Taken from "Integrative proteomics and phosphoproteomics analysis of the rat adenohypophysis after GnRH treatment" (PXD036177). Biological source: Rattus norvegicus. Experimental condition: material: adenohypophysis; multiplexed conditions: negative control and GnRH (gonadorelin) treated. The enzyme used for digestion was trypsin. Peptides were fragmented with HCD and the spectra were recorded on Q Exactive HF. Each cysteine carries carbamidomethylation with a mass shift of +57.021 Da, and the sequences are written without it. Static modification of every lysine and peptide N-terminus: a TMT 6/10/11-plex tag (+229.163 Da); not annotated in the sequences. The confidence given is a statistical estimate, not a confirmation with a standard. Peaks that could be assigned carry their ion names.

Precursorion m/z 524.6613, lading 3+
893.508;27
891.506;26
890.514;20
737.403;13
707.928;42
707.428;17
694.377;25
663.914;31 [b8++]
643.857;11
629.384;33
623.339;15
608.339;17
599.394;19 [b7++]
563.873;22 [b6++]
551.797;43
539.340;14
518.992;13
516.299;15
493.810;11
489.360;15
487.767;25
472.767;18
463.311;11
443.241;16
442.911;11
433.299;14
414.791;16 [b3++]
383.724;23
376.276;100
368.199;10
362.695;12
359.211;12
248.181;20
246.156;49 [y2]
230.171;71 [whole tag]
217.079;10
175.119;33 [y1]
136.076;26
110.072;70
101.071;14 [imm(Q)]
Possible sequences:
#1 KLQALNAEAR, probability 99%
Modifications: only the fixed ones | Precursor mass error: +3.8 ppm | Bond coverage: 5 of 9 | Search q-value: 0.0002 | From protein: Up-regulator of cell proliferation (Urgcp, A0A8I6AE57) | Precursor neutral mass: 1570.962 Da | Residues the ladder does not order: K1-Q3, A4-N6